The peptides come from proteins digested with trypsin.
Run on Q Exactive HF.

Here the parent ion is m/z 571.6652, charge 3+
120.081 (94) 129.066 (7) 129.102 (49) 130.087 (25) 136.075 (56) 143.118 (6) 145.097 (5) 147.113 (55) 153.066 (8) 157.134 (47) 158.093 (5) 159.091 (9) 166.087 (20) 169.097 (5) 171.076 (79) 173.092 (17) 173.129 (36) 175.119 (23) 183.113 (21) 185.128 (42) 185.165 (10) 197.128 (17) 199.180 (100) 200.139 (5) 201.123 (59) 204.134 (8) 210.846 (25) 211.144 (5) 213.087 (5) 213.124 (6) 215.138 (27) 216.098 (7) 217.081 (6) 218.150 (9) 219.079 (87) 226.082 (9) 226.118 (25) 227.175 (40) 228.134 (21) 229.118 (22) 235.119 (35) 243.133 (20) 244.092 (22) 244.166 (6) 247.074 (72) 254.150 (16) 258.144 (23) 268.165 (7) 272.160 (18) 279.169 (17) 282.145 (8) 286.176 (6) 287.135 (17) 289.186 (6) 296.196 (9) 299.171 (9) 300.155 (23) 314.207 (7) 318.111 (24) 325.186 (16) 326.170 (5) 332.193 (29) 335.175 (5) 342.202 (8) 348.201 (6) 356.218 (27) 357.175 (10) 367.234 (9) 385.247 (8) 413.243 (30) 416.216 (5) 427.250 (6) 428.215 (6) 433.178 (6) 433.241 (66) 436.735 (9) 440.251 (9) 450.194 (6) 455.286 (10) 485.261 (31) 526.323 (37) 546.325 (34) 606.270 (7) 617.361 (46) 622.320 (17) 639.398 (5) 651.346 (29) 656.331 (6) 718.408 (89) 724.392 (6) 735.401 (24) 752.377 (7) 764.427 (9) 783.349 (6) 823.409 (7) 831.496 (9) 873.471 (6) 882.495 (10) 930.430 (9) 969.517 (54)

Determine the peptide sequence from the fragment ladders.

The 3+ precursor at m/z 571.6652 corresponds to a neutral mass of 1711.974 Da.

With water plus a proton (19.018) as the starting point, the y ladder from the C-terminus reads:
y1 147.113: +128.095 = K
y3 332.193: +185.080 = a gap that fits A + N, or G + Q (order open)
y4 433.241: +101.048 = T
y5 546.325: +113.084 = L/I
y6 617.361: +71.036 = A
y7 718.408: +101.047 = T
y8 831.496: +113.088 = L/I
From the last y ion to the whole peptide (MH+): 881.49 = a gap, left open

b series, reading in from the N-terminus, initial value a proton (1.007):
b2 227.175: +226.168 = a gap consistent with L/I + L/I
b3 356.218: +129.043 = E
b4 455.286: +99.068 = V
b5 526.323: +71.037 = A
b 882.495: +356.172 = a gap, left open

So far the sequence reads (226.168 Da)EVA(356.172 Da)LTALT(185.080 Da)K, with masses in place of the unread parts. Leu and Ile weigh the same, so both are written L.

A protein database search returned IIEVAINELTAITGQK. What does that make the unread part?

The gap of 226.168 is II, calculated 226.168.
The gap of 356.172 is INE, calculated 356.170.
The gap of 185.080 is GQ, calculated 185.080.
The peptide's calculated mass is 1711.972 Da.

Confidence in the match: firm
Peak annotations:
  129.10 y1-H2O
  130.09 y1-NH3
  147.11 y1
  199.18 a2
  227.18 b2
  254.15 ITG-H2O internal
  258.14 y2-NH3
  268.17 LTA-H2O internal
  272.16 ITG internal
  282.15 EVA-H2O internal
  286.18 LTA internal
  287.14 TGQ internal
  299.17 AIN internal
  300.16 EVA internal
  332.19 y3
  342.20 IEV internal
  356.22 b3
  357.18 INE internal
  416.22 y4-NH3
  428.22 AINE internal
  433.24 y4
  455.29 b4
  526.32 b5
  546.33 y5
  617.36 y6
  718.41 y7
  735.40 y14-NH3^2
  831.50 y8
  882.50 b8